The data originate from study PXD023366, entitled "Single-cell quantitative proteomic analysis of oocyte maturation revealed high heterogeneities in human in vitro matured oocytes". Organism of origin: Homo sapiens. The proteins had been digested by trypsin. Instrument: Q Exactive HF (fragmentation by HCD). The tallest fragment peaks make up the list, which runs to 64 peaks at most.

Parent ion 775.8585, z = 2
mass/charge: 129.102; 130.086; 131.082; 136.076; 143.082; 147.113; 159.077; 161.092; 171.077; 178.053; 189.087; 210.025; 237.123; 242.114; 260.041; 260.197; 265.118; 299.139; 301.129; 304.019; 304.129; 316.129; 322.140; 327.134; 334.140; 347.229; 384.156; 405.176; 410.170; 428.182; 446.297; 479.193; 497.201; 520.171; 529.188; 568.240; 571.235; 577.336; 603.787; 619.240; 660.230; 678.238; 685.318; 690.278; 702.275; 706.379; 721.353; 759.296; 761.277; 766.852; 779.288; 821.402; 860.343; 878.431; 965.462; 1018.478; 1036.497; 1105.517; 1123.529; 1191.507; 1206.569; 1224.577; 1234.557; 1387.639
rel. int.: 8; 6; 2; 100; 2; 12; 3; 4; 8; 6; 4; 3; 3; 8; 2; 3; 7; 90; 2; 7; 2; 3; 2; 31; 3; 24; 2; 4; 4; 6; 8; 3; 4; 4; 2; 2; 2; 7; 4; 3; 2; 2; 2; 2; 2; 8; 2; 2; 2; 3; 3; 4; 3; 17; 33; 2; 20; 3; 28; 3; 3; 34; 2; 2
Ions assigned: 147.113 is y1 +K | 260.197 is y2 +L | 347.229 is y3 +S | 446.297 is y4 +V | 577.336 is y5 +M | 706.379 is y6 +E | 821.402 is y7 +D | 878.431 is y8 +G | 965.462 is y9 +S | 1036.497 is y10 +A | 1123.529 is y11 +S | 1224.577 is y12 +T | 1387.639 is y13 +Y | 327.134 is b2 +YY | 428.182 is b3 +T | 129.102 is y1-H2O | 130.086 is y1-NH3 | 1018.478 is y10-H2O | 1105.517 is y11-H2O | 1206.569 is y12-H2O | 603.787 is y12-H2O^2+ | 685.318 is y13-H2O^2+ | 410.170 is b3-H2O | 497.201 is b4-H2O | 568.240 is b5-H2O | 299.139 is a2 | 766.852 is precursor-H2O^2+ | 131.082 is SA-CO internal | 159.077 is SA internal | 161.092 is TS-CO internal | 171.077 is TS-H2O internal | 189.087 is TS internal | 237.123 is YT-CO internal | 265.118 is YT internal | 136.076 is imm. Y
Assignment: YYTSASGDEMVSLK, 0.99
Modifications: none | Molecular formula: C67H103N15O25S | Calculated mass: 1549.6970 Da | Mass error: +3.5 ppm | Matched intensity: 86% | Bond coverage: 13 of 13 | Species: Homo sapiens | Order taken from the database: none